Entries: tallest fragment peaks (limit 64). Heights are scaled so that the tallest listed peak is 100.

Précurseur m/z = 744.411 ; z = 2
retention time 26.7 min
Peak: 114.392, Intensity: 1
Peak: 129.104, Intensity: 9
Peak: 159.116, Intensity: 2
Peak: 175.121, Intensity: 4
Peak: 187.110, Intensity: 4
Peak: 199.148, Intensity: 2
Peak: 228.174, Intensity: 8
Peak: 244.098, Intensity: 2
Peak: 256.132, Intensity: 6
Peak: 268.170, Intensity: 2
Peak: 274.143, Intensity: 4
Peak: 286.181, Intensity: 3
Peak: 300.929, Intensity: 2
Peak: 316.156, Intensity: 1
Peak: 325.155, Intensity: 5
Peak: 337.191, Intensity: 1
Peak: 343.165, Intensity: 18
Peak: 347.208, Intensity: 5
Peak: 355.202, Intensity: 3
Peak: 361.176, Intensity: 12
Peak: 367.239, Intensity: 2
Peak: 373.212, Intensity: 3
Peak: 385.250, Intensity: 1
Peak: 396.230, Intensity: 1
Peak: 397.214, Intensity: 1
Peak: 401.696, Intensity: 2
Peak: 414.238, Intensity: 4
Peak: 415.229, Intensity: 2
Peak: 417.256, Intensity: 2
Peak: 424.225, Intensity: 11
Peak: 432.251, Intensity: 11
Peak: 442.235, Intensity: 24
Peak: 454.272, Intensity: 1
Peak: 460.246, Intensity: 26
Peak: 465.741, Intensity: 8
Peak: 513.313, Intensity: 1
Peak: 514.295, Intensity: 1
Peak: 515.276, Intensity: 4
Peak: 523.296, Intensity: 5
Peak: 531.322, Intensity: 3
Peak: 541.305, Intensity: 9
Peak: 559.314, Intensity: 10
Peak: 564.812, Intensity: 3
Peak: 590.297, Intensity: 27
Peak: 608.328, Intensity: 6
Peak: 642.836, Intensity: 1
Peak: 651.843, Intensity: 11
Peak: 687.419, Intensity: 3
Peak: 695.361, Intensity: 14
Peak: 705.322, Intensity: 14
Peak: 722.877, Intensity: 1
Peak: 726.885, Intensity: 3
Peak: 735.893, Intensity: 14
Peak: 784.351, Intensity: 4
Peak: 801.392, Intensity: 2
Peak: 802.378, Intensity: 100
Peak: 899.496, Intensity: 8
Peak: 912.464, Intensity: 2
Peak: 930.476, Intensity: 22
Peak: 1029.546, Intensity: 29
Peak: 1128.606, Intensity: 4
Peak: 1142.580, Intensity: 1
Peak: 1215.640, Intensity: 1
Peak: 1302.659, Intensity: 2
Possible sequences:
  VSSSVVKPNNEATR | 90%
Modifications: none | Formula: C61H106N20O23 | Bond coverage: 9 of 13 | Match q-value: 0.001 | Organism: Leuconostoc gelidum
Fragment assignments: a2 = 159.116 | y1 = 175.121 | b2 = 187.110 | b3-H2O = 256.132 | internal SVV-H2O = 268.170 | b3 = 274.143 | internal SVV = 286.181 | b4-H2O = 343.165 | y3 = 347.208 | b4 = 361.176 | internal SSVV = 373.212 | a5 = 432.251 | b5-H2O = 442.235 | b5 = 460.246 | a6 = 531.322 | b6-H2O = 541.305 | b6 = 559.314 | y5 = 590.297 | y12-NH3^2+ = 642.836 | b7 = 687.419 | parent-NH3^2+ = 735.893 | y7 = 801.392 | y8-NH3 = 912.464

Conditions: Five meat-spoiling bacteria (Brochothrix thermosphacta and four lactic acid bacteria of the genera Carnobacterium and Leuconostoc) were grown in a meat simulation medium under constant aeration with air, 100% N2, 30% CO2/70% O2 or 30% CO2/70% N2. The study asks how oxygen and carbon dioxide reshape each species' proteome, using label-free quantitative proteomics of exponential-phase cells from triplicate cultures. Sample conditions: material: bacterial cells; medium: meat simulation medium; time: exponential growth phase. The protease used was trypsin. MS/MS on Q Exactive HF-X, fragmentation by HCD.